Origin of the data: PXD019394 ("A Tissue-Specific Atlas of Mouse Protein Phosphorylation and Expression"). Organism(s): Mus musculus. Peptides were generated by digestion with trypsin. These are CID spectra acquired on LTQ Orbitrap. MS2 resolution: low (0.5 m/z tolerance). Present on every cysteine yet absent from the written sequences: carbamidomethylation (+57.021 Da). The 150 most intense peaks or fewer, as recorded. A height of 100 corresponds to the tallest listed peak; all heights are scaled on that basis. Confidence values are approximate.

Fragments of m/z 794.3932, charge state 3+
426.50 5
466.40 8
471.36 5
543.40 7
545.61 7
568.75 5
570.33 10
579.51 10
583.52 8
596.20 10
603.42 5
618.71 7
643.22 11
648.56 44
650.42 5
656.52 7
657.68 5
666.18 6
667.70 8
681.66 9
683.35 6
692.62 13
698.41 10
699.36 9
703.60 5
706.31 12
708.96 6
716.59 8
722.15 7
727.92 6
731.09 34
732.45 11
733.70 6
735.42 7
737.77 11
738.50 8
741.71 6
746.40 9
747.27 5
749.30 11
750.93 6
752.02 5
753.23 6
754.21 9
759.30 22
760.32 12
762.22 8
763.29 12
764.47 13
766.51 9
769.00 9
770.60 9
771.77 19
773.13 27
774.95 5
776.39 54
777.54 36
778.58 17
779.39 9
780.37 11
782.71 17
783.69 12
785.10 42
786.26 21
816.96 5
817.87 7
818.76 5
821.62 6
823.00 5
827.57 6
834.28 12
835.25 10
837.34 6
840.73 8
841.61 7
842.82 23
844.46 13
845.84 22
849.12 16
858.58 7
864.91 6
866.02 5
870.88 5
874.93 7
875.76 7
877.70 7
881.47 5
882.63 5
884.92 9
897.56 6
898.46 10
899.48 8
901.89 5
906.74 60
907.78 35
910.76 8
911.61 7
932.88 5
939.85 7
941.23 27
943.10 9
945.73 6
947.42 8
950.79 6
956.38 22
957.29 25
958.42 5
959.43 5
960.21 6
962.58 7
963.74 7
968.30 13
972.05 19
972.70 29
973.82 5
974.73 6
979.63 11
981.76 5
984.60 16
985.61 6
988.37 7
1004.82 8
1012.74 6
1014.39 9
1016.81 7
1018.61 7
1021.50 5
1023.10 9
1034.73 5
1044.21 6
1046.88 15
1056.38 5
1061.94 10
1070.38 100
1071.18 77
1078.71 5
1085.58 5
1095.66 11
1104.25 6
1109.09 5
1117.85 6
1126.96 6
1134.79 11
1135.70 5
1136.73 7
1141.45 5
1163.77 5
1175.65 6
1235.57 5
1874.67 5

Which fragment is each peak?
y_17++ (1070.38), y_14++ (906.74), y_13++ (842.82), b_14++ (845.84), y_15++ (956.38), y_5+ (692.62), y_18++ (1134.79), b_6+ (698.41), y_4+ (579.51), b_5+ (570.33), y_12-H2O++ (769.00), b_12++ (716.59), y_16++ (1012.74), b_15++ (901.89), y_8+ (1078.71), b_4+ (471.36)

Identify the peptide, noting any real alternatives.
LEDLVQESMEEKEELLQYR
Estimated probability: 0.95